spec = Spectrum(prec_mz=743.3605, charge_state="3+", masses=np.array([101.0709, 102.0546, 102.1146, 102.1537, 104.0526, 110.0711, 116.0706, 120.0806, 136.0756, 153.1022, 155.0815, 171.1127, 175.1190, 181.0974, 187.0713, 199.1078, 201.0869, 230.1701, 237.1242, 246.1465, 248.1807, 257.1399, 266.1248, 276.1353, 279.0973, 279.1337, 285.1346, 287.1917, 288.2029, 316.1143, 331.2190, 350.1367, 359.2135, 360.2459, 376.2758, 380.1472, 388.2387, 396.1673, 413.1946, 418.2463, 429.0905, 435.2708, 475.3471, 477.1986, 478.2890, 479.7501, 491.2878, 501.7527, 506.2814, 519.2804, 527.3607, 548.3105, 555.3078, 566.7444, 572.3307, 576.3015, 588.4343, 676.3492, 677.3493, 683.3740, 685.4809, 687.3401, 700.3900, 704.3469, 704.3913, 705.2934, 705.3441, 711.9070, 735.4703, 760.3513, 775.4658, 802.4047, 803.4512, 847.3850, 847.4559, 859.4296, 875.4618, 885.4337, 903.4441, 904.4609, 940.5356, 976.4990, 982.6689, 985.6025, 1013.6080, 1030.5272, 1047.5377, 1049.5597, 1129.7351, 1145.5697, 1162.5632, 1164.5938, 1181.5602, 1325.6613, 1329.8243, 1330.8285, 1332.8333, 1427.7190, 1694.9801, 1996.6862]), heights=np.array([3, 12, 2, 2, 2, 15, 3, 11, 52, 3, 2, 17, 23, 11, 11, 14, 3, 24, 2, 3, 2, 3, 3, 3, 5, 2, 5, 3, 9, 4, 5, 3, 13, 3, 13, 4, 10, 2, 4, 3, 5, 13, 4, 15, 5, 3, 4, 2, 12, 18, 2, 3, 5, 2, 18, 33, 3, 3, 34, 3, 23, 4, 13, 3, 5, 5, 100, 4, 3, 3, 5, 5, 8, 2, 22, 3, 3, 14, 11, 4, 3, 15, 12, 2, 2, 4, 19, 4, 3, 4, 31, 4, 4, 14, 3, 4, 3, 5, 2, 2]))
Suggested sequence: [TMT6plex]-GTMGEPTYDAEFQHFLR, confident
PTMs: a TMT 6/10/11-plex tag on the N-terminus
Elemental formula: C97[13C]4H147N24[15N]O30S
Mass error: +1.2 ppm
Bonds covered: 15 of 16
Order taken from the database: P6-T7
Ion assignments: {"y1": 175.12, "y2": 288.20, "y3": 435.27, "y4": 572.33, "y5": 700.39, "y6": 847.46, "y7": 976.50, "y8": 1047.54, "y9": 1162.56, "b1": 287.19, "b2": 388.24, "b3": 519.28, "b4": 576.30, "b5": 705.34, "b7": 903.44, "y3-NH3": 418.25, "y4-NH3": 555.31, "y7-H2O 2+": 479.75, "b5-H2O": 687.34, "b7-H2O": 885.43, "a2": 360.25, "a3": 491.29, "a4": 548.31, "a5": 677.35, "int PT-CO": 171.11, "int PT-H2O": 181.10, "int GE": 187.07, "int PT": 199.11, "int AE": 201.09, "int HF-CO": 257.14, "int QH": 266.12, "int FQ": 276.14, "int YD": 279.10, "int HF": 285.13, "int DAE": 316.11, "int YDA": 350.14, "int TYD": 380.15, "int FQH": 413.19, "int PTYD": 477.20, "Q immonium": 101.07, "E immonium": 102.05, "M immonium": 104.05, "H immonium": 110.07, "F immonium": 120.08, "Y immonium": 136.08, "tag ion": 230.17}

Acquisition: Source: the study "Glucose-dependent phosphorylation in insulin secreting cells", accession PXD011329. Sample origin: Rattus norvegicus. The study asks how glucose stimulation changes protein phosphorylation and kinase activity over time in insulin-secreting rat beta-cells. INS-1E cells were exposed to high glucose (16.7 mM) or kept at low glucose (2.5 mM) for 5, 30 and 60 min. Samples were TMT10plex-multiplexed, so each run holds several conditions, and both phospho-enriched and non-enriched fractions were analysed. Experimental condition: strain: INS-1E; material: cell lysate; medium: Krebs-Ringer bicarbonate HEPES buffer; multiplexed conditions: high glucose 16.7 mM and low glucose 2.5 mM at 5, 30 and 60 min. Digestion protease: trypsin. The peptides were measured on LTQ Orbitrap Elite.